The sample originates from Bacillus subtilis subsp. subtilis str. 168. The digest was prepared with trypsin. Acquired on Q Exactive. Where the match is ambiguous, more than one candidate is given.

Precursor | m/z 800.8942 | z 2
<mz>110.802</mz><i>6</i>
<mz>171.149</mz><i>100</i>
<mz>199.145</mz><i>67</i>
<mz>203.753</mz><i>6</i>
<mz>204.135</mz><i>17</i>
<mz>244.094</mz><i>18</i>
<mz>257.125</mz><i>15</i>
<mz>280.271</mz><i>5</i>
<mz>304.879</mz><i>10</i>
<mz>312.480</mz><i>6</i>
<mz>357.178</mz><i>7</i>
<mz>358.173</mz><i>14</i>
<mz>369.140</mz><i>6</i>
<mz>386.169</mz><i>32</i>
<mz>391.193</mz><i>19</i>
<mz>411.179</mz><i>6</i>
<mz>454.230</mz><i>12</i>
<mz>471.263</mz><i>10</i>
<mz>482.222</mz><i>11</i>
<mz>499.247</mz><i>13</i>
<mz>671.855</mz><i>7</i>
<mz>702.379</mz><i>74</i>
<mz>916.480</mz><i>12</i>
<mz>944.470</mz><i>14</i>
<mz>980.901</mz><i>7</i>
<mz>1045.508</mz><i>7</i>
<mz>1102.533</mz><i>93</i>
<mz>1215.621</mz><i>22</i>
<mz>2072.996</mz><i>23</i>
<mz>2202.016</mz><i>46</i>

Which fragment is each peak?
391.193	y3
702.379	y6
916.480	y8
1045.508	y9
1102.533	y10
1215.621	y11
257.125	b3
386.169	b4
499.247	b5
369.140	b4-NH3
482.222	b5-NH3
358.173	a4
244.094	int(NE)
357.178	int(NEL)

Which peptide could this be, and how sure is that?
1. AANELGEDVPTISER 0.99

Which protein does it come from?
Cysteine--tRNA ligase (cysS, Q06752), residues 78 to 92.

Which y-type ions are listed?
y3, y6, y8, y9, y10 and y11.

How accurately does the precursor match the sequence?
Referenced to the computed m/z of 800.8943, the error is -0.1 ppm.